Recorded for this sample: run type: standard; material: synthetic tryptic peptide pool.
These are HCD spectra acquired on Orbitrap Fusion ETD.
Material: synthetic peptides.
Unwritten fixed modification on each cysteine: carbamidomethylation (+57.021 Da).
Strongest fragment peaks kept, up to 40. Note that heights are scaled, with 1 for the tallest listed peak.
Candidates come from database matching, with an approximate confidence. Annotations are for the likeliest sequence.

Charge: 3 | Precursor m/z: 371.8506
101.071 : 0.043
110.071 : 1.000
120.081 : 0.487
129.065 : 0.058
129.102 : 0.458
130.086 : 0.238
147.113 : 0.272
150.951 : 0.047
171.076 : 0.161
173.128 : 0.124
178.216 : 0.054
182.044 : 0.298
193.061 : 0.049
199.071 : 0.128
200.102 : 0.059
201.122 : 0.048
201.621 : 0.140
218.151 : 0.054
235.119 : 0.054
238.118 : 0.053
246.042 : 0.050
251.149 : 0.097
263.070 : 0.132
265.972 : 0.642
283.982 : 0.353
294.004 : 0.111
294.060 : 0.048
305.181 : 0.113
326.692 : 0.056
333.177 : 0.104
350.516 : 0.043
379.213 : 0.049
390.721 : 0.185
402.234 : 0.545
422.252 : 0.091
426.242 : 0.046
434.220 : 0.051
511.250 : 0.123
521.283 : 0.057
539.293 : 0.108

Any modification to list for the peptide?
Yes, it bears oxidation on M2.

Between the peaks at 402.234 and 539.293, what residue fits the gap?
Delta = 137.059; match: histidine (H) (residue mass 137.059).

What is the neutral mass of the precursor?
1112.530 Da, from (m/z − 1.00728) × 3.

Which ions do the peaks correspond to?
int. AG-CO: 101.071
immonium H: 110.071
int. AG: 129.065
y1-H2O: 129.102
y1-NH3: 130.086
y1: 147.113
b2-CH4SO: 199.071
int. AGA: 200.102
y2-NH3: 201.122
y4^2+: 201.621
y2: 218.151
int. HP: 235.119
int. LH: 251.149
b2: 263.070
y3: 305.181
y6^2+: 326.692
precursor-CH4SO^3+: 350.516
int. GALH: 379.213
y8^2+: 390.721
y4: 402.234
y9^2+: 426.242
b6-CH4SO: 511.250
y5-H2O: 521.283
y5: 539.293

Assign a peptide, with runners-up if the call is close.
1) DM(+15.99)AGALHPSAK | confident